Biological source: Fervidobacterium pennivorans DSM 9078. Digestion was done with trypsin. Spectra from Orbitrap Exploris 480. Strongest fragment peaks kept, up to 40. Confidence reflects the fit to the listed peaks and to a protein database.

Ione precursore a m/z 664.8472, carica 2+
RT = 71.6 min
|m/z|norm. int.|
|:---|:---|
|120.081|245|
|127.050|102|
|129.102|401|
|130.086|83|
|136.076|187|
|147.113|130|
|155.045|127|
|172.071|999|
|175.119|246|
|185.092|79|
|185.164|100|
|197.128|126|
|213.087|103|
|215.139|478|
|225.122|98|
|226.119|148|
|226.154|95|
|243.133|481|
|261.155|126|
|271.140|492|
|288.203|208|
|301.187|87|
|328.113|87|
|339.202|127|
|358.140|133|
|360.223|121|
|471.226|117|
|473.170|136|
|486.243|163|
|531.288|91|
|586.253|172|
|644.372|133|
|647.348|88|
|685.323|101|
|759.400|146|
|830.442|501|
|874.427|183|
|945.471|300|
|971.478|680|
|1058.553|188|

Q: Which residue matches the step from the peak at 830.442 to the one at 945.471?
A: A residue mass of 115.027, that of aspartate (D), matches the observed gap of 115.029.

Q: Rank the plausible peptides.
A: GNVIDPMEIVNK (99%)

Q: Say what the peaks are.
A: y1-H2O 129.102, y1-NH3 130.086, y1 147.113, b2-NH3 155.045, b2 172.071, y2 261.155, b3 271.140, internal PME 358.140, y3 360.223, internal PMEI 471.226, internal DPME 473.170, y7 830.442, y8 945.471, y9 1058.553